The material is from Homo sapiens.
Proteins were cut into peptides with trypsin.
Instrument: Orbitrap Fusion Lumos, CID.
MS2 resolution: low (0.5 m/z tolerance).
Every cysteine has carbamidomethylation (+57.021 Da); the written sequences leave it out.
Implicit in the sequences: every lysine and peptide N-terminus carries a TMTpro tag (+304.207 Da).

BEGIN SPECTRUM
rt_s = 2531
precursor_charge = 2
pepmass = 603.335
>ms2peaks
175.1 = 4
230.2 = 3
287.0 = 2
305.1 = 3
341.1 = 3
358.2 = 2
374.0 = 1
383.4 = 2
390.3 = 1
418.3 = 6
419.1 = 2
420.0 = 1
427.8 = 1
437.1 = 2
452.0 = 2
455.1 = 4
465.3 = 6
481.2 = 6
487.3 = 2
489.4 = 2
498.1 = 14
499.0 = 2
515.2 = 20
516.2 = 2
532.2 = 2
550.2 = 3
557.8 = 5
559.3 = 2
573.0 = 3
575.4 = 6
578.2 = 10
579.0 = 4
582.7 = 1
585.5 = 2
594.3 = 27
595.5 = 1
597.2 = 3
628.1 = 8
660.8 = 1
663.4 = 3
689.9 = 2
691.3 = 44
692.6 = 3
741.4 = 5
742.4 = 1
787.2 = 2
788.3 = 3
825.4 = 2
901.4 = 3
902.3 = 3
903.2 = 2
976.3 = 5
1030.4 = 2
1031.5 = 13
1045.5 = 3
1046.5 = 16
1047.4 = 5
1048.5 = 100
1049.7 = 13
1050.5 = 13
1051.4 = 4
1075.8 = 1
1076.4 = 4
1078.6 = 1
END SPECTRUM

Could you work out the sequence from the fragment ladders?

Precursor record: m/z 603.335 | charge 2+ | neutral mass 1204.655 Da.

y ions: C-terminus first, starting mass water plus a proton (19.018):
y1 175.1: +156.1 = R
y3 418.3: +243.2 = a gap, perhaps D + Q, or E + N, or G + W, or R + S
y4 515.2: +96.9 = P
y6 741.4: +226.2 = a gap, perhaps E + P, or L/I + L/I
What remains between the final y ion and the whole peptide (MH+)? 464.3 = C(+57.02) with the terminal +304.21

The b series is read from the N-terminus and starts from a proton (1.007):
b1 465.3: +464.3 = C(+57.02) with the terminal +304.21
b2 578.2: +112.9 = L/I
b3 691.3: +113.1 = L/I
b4 788.3: +97.0 = P
b5 902.3: +114.0 = N
b6 1031.5: +129.2 = E
From the final b ion to the whole peptide (MH+ minus water): 156.2 = R

The matching sequence is CIIPNER, which has a calculated mass of 1204.656 Da. These steps cannot tell L from I.

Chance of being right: 0.99
Fragment ions:
y1 175.1
y3 418.3
y3 isotope 419.1
b1 465.3
y4-NH3 498.1
y4-NH3 isotope 499.0
y4 515.2
y4 isotope 516.2
a2 550.2
b2 578.2
prec-H2O++ 594.3
a3 663.4
b3 691.3
y6 741.4
y6 isotope 742.4
b4 788.3
b5 902.3
b5 isotope 903.2
b6 1031.5